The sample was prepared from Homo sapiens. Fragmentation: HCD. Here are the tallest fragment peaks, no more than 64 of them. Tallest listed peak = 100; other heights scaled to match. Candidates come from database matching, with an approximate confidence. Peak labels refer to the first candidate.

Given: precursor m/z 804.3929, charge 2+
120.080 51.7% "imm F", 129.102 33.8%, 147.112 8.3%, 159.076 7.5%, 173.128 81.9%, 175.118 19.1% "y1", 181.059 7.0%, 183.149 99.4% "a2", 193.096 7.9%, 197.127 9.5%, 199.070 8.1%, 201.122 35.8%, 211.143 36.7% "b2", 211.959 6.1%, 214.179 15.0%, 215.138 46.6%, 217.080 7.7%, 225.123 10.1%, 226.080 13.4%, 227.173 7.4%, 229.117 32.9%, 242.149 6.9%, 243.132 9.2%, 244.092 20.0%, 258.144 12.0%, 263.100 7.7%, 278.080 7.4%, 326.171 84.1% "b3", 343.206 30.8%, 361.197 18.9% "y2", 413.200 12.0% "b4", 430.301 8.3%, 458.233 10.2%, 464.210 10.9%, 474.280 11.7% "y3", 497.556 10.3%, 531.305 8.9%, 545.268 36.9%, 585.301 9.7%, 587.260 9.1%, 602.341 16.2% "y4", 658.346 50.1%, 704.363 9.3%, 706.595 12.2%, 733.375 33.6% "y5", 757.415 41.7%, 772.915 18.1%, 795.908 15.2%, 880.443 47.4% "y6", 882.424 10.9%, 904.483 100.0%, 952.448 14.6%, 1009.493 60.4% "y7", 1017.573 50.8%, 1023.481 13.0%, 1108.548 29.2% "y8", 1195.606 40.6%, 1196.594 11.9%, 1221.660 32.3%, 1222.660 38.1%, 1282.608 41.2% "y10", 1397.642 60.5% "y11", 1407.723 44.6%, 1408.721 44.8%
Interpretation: PLDSSVEFMQIWR
Est. probability: 0.99
Other possibilities: none found
Mods: none
Chemical formula: C73H110N18O21S
Theoretical neutral mass: 1606.7814 Da
Precursor error: -6.3 ppm
Matched intensity: 36%
Backbone bonds with an ion: 11 of 12
Protein: Secretagogin (SCGN, O76038)
Protein positions: 103-115
Protein's organism: Homo sapiens